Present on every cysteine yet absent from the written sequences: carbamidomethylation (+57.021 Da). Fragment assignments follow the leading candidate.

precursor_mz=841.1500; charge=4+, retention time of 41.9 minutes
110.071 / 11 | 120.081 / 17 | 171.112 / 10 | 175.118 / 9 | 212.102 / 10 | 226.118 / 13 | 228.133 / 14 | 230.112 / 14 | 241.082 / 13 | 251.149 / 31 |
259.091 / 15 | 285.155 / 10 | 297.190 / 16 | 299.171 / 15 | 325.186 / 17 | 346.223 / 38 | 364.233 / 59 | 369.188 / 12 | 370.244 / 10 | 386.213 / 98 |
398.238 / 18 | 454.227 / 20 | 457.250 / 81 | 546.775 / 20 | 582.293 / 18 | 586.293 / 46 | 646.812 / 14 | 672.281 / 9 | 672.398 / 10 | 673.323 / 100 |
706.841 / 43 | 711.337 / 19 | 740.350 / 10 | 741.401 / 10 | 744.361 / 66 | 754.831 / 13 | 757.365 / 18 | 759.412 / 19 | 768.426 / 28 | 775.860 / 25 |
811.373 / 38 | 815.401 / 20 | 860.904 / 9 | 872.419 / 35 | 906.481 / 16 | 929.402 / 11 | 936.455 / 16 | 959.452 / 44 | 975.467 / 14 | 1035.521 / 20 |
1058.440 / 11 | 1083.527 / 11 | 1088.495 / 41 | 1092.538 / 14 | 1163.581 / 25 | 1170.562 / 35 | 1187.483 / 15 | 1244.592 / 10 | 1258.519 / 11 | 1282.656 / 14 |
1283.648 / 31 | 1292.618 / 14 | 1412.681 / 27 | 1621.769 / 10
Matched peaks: 175.118 = y1 | 386.213 = y4 | 457.250 = y5 | 586.293 = y6 | 673.323 = y7 | 744.361 = y8 | 815.401 = y9 | 872.419 = y10 | 959.452 = y11 | 1088.495 = y12 | 1244.592 = y14 | 1412.681 = y16 | 706.841 = y16 2+ | 757.365 = y17 2+ | 251.149 = b2 | 364.233 = b3 | 759.412 = b7 | 906.481 = b8 | 1035.521 = b9 | 1092.538 = b10 | 546.775 = b10 2+ | 1163.581 = b11 | 582.293 = b11 2+ | 1292.618 = b12 | 646.812 = b12 2+ | 711.337 = b13 2+ | 775.860 = b14 2+ | 811.373 = b15 2+ | 860.904 = b16 2+ | 975.467 = b18 2+ | 369.188 = y4-NH3 | 346.223 = b3-H2O | 741.401 = b7-H2O | 171.112 = int AV | 212.102 = int PN | 226.118 = int PAG | 228.133 = int VQ | 230.112 = int QT | 241.082 = int EE-H2O | 259.091 = int EE | 299.171 = int AVQ | 325.186 = int PAGV | 454.227 = int PAGVE | 110.071 = H immonium | 120.081 = F immonium
Rank 1: HLLPPNSFEGAEEEAVQTPAGVESGAASEAPGGR (confident, 99%)
Formula: C143H221N41O53 | Error: -4.4 ppm | Share of listed intensity explained: 81% | Organism: Homo sapiens | Observed mass: 3360.571 Da | Stretches of unproven order: H1-L2, P4-S7, P19-A20, G21-V22, P31-G33

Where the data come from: This one is from Homo sapiens. The peptide ions were fragmented by HCD.